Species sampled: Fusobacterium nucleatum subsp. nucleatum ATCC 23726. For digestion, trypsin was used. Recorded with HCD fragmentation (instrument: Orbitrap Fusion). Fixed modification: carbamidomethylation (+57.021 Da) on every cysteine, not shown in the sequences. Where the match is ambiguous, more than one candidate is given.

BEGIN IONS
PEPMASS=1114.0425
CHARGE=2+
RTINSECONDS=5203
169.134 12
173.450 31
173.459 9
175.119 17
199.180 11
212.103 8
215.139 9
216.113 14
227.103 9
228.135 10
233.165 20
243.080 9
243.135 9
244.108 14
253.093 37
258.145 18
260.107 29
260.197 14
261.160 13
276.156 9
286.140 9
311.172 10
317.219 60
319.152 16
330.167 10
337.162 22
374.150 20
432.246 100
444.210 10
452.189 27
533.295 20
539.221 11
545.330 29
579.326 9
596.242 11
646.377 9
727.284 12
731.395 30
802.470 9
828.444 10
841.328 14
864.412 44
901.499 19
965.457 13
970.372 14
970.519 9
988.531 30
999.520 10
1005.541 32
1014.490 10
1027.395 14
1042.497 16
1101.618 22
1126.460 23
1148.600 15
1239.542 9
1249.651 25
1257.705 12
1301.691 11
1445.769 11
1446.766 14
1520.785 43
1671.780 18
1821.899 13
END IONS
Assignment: AQHDSGMNEGVISGLGEIN(deam)GLK
Est. probability: 0.60
Competing matches: AQHDSGMNEGVISGIGEIN(deam)GLK (prob. 0.25); AQHDSGMNEGVISGIGELN(deam)GIK (prob. 0.10)
The sequence fits with Ile and with Leu.
Peak identities for the leading candidate: 260.197 (y2) | 317.219 (y3) | 432.246 (y4) | 545.330 (y5) | 731.395 (y7) | 901.499 (y9) | 988.531 (y10) | 1101.618 (y11) | 1257.705 (y13) | 1014.490 (y20²⁺) | 337.162 (b3) | 452.189 (b4) | 539.221 (b5) | 596.242 (b6) | 727.284 (b7) | 841.328 (b8) | 970.372 (b9) | 1027.395 (b10) | 1126.460 (b11) | 1239.542 (b12) | 970.519 (y10-H2O) | 319.152 (b3-H2O) | 215.139 (internal-EI-CO) | 228.135 (internal-GLG) | 243.135 (internal-EI) | 253.093 (internal-HD) | 258.145 (internal-ISG) | 286.140 (internal-EGV)